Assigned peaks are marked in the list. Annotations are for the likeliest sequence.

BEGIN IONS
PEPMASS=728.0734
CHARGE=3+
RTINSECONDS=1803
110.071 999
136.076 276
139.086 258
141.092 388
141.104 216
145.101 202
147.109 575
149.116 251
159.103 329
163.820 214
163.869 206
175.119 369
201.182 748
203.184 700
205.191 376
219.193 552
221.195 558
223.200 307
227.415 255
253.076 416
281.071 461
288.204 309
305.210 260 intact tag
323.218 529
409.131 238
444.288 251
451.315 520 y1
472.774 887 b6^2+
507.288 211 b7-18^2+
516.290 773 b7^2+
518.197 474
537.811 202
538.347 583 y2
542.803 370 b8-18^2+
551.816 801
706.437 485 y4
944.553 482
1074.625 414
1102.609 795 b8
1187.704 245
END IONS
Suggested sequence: (+304.21)-RPISADSAIM(+15.99)NPASK(+304.21) - strong
Mods: an iTRAQ 8-plex tag on the N-terminus, oxidation on M10 and an iTRAQ 8-plex tag on K15
Theoretical neutral mass: 2181.2037 Da
Backbone bonds with an ion: 6 of 14
Observed mass: 2181.198 Da
Order not shown by the fragments: R1-D6, I9-N11, P12-A13

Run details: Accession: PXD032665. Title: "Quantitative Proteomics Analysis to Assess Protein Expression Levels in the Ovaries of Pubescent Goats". Organism: Capra hircus. The proteins were cleaved with trypsin. Acquisition was done on Q Exactive HF.